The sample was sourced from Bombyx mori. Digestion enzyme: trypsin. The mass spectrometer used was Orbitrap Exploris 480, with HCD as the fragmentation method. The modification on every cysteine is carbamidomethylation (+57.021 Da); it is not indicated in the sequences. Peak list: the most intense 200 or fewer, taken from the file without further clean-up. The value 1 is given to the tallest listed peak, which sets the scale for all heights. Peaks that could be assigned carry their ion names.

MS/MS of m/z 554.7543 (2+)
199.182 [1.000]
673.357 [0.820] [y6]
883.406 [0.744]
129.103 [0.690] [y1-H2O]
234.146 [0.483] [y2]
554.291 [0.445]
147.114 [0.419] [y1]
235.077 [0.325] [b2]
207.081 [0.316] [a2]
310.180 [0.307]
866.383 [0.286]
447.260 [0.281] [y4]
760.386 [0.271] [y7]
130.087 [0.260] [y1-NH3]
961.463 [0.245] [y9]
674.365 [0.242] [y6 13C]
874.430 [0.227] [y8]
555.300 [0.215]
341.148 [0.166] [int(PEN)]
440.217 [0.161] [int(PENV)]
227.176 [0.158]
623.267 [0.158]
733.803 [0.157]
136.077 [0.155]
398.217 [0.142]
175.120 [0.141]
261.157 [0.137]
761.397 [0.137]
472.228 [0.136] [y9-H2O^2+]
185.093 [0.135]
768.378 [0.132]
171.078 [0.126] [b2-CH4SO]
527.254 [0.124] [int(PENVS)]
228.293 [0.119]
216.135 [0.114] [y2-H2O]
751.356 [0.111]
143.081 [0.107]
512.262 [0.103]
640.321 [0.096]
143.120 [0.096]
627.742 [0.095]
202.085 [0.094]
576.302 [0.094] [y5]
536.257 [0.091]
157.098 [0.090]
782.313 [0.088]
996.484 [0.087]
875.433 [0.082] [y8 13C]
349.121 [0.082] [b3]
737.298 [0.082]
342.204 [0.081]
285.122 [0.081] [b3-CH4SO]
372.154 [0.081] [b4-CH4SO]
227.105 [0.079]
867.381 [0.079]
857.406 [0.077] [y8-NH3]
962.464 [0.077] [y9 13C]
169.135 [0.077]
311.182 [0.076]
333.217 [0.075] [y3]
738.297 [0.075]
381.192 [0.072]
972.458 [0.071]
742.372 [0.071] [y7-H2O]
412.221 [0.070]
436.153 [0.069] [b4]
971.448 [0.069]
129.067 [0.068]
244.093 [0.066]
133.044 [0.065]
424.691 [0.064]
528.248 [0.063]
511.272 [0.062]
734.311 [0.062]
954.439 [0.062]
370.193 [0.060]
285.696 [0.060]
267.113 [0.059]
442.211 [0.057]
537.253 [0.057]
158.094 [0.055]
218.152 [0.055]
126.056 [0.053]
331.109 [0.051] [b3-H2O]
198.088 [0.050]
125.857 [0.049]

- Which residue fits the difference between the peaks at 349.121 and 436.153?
  The step is 87.032; serine (S) has residue mass 87.032 and matches it.

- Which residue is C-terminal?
  That is lysine (K).

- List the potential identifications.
  1) M[Oxidation]SNSPENVSK - 0.99
Likely also present: LIDQQNHNK, 2+, precursor 555.29. Ions: 227.176 is b2, 261.157 is y2, 342.204 is b3, 398.217 is y3, 512.262 is y4, 640.321 is y5, 768.378 is y6, 883.406 is y7